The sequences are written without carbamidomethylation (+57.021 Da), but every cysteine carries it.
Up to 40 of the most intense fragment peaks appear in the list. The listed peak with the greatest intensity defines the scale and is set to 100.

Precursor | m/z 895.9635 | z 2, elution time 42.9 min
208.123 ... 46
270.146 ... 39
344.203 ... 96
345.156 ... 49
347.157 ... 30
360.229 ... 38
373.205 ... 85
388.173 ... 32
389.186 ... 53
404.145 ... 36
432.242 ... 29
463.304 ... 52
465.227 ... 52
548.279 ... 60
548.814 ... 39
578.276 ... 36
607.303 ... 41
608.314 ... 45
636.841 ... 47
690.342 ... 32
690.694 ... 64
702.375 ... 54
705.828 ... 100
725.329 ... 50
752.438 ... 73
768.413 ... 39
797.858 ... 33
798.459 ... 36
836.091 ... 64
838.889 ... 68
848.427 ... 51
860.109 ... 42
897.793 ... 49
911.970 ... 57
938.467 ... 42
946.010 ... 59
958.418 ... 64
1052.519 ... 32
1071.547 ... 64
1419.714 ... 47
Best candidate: STALSFLPICHIFER
Assignment confidence: 0.60
Competing matches: none of these - 0.40
Measured neutral mass: 1789.912 Da
Assigned peaks: 1071.547 -> y8, 373.205 -> b4, 607.303 -> b6, 702.375 -> b7-18

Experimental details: The specimen is from Flavobacterium sp. F52. The sample: strain: DSM2064 (UW101); material: whole cells; medium: minimal A medium with xyloglucan. Digest: trypsin. Instrument of acquisition: Orbitrap Fusion.